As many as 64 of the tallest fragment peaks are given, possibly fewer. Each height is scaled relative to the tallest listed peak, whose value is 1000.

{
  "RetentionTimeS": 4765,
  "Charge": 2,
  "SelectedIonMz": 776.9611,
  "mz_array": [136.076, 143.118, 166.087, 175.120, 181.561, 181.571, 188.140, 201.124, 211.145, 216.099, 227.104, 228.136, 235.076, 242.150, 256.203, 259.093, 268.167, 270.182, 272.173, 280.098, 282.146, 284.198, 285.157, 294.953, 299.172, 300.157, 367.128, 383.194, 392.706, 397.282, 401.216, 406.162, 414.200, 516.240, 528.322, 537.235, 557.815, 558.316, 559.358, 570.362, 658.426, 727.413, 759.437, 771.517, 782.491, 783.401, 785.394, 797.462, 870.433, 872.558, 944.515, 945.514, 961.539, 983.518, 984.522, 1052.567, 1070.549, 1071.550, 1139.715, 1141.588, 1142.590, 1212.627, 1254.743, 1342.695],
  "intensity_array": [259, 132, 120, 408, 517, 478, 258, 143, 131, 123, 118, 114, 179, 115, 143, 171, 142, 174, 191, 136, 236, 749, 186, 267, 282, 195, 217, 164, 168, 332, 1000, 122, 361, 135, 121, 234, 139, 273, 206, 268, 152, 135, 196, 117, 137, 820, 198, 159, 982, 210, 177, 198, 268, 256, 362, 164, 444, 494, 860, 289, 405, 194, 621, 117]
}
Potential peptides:
1) K[+42.0106]QDPK[+42.0106]TLVALLSR 0.90
Modifications: acetylation on K1 and acetylation on K5
Backbone bonds with an ion: 7 of 12
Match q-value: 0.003
Taxon: Saccharomyces cerevisiae
Measured neutral mass: 1551.908 Da
Order not shown by the fragments: K1-Q2, P4-K5, A9-S12
Peaks accounted for: 143.118 is a1, 175.120 is y1, 282.146 is b2-17, 284.198 is internal LVA, 299.172 is b2, 383.194 is b6-17^2+, 397.282 is internal LVAL, 414.200 is b3, 559.358 is y5, 570.362 is y10^2+, 658.426 is y6, 771.517 is y7, 872.558 is y8, 1139.715 is y10, 1254.743 is y11

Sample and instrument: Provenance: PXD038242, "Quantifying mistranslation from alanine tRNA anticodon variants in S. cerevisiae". The biological material was derived from Saccharomyces cerevisiae. Conditions of this sample: material: cells; medium: medium lacking leucine and uracil. The peptides come from proteins digested with trypsin. The mass spectrometer used was Orbitrap Eclipse, with HCD as the fragmentation method.